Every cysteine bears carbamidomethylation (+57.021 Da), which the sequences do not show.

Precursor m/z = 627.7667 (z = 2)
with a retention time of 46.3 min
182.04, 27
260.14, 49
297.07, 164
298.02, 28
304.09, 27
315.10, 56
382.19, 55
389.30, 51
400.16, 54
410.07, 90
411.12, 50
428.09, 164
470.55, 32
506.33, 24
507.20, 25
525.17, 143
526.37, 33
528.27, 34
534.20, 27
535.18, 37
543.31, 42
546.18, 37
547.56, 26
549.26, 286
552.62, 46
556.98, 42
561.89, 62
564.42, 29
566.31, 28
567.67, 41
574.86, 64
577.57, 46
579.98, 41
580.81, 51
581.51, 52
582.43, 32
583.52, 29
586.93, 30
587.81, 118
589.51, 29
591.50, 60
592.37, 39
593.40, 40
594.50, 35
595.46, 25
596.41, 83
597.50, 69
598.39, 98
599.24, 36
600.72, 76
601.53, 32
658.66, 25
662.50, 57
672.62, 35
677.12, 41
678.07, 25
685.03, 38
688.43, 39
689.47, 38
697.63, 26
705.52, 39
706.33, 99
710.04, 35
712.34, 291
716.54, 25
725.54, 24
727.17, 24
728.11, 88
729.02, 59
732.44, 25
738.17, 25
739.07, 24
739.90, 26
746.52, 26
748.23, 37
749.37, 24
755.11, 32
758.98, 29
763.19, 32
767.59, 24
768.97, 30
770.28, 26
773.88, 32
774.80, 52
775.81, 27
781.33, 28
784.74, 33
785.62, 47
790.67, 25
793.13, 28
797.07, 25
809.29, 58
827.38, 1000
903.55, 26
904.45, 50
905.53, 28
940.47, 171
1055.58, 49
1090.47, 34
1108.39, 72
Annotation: 260.14: y2; 389.30: y3; 549.26: y4; 712.34: y5; 827.38: y6; 940.47: y7; 315.10: b3; 428.09: b4; 543.31: b5; 706.33: b6; 1108.39: b9; 182.04: b2-H2O; 297.07: b3-H2O; 410.07: b4-H2O; 525.17: b5-H2O; 1090.47: b9-H2O; 400.16: a4; 526.37: b5-H2O+i
Sequence: [Formyl]-NGDIDYCELK - leaning

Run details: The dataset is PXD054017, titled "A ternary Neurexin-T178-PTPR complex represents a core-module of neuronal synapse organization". Organisms in this study: Mus musculus and Rattus norvegicus. The sample: material: brain membrane fraction; treatment: affinity purification with anti-NRX3; method: Orbitrap Elite, CID top10. enzyme=trypsin. Tandem mass spectra were obtained by CID. Fragments were measured at unit resolution, so match them within 0.5 m/z.